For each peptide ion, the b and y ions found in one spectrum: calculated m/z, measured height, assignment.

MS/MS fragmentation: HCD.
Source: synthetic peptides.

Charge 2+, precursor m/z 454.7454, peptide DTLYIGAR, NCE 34
175.119 25 y1
217.082 22 b2
246.156 3 y2
303.178 30 y3
330.166 6 b3
416.262 63 y4
579.325 100 y5
692.409 44 y6

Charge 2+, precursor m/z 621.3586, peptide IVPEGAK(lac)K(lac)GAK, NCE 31
147.113 6 y1
213.160 11 b2
218.150 1 y2
275.171 4 y3
338.205 1 y5 2+
373.724 1 y6 2+
402.235 1 y7 2+
466.756 1 y8 2+
475.287 4 y4
496.277 1 b5
515.282 100 y9 2+
548.306 1 b10 2+
564.817 3 y10 2+
675.404 4 y5
746.441 1 y6
767.430 1 b7
803.462 26 y7
932.505 16 y8
1029.557 30 y9

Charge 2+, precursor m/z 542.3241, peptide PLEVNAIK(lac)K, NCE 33
147.113 20 y1
211.144 59 b2
340.187 45 b3
347.229 75 y2
439.255 9 b4
460.313 19 y3
531.350 17 y4
553.298 4 b5
624.335 11 b6
645.393 37 y5
737.419 7 b7
744.461 45 y6
873.504 100 y7
986.588 55 y8

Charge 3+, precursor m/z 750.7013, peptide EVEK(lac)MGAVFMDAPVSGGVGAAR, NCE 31
175.119 31 y1
229.118 18 b2
246.156 7 y2
265.656 1 y6 2+
317.193 3 y3
345.162 1 b5 2+
374.215 9 y4
435.743 35 y10 2+
458.726 5 b8 2+
471.262 4 y11 2+
473.283 2 y5
530.305 14 y6
587.326 34 y7
674.358 62 y8
717.364 1 y15 2+
746.339 4 b6
773.426 21 y9
781.393 1 y17 2+
817.376 18 b7
832.389 1 b15 2+
870.479 100 y10
916.444 22 b8
941.516 18 y11
1011.493 1 y20 2+
1056.543 22 y12
1063.513 3 b9
1187.584 5 y13
1309.580 2 b11
1334.652 6 y14

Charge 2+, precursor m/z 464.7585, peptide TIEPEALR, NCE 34
175.119 100 y1
215.139 4 b2
288.203 8 y2
293.171 3 y5 2+
359.240 3 y3
488.283 14 y4
585.336 5 y5

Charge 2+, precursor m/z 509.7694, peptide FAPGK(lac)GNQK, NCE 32
147.113 6 y1
219.113 10 b2
275.171 2 y2
315.666 1 b6 2+
323.680 2 y5 2+
352.190 1 y6 2+
389.214 1 y3
400.717 100 y7 2+
436.235 3 y8 2+
446.236 8 y4
573.303 1 b5
630.325 1 b6
646.352 4 y5
703.373 18 y6
744.367 1 b7
800.426 36 y7
871.463 1 y8

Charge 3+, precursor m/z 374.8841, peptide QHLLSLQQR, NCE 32
152.092 1 y2 2+
175.119 24 y1
190.108 1 b3 2+
216.122 3 y3 2+
246.650 1 b4 2+
266.125 17 b2
272.664 5 y4 2+
290.166 2 b5 2+
303.178 48 y2
316.180 2 y5 2+
346.708 1 b6 2+
379.209 23 b3
431.236 100 y3
492.293 9 b4
497.793 1 y8 2+
579.325 24 b5
631.352 16 y5
692.409 4 b6
744.436 1 y6
820.468 1 b7
857.520 1 y7